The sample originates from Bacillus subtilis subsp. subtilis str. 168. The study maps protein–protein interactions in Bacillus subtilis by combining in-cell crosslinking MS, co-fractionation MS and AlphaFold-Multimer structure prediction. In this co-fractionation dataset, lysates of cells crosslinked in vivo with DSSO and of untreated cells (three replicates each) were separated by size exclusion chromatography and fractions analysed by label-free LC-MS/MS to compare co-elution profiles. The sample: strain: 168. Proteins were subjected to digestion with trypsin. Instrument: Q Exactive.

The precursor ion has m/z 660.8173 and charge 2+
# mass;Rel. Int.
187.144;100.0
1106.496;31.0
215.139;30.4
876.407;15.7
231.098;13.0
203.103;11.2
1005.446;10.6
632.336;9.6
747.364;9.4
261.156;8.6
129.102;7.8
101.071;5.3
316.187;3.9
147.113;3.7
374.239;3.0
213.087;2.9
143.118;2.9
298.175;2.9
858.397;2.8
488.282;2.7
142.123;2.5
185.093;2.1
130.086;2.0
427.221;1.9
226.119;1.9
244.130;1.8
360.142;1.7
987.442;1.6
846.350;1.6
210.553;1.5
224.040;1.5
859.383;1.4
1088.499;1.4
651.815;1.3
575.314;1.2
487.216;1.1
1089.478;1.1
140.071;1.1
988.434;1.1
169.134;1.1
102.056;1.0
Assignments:
m/z 147.113: y1
m/z 261.156: y2
m/z 374.239: y3
m/z 488.282: y4
m/z 575.314: y5
m/z 632.336: y6
m/z 747.364: y7
m/z 876.407: y8
m/z 1005.446: y9
m/z 1106.496: y10
m/z 215.139: b2
m/z 316.187: b3
m/z 129.102: y1-H2O
m/z 130.086: y1-NH3
m/z 244.130: y2-NH3
m/z 858.397: y8-H2O
m/z 859.383: y8-NH3
m/z 987.442: y9-H2O
m/z 1089.478: y10-NH3
m/z 298.175: b3-H2O
m/z 427.221: b4-H2O
m/z 187.144: a2
m/z 651.815: p-H2O 2+
m/z 203.103: internal TE-CO
m/z 213.087: internal TE-H2O
m/z 231.098: internal TE
m/z 360.142: internal TEE
m/z 102.056: E immonium
Possible identities:
- TLTEEDGSNLNK	almost certain, 99%
Elemental formula: C53H89N15O24
Calculated mass: 1319.6205 Da
Cleavages seen: 10 of 11
From protein: DNA methyltransferase A (dnmA, O31504)
Protein positions: 199-210
Species: Bacillus subtilis
Observed mass: 1319.620 Da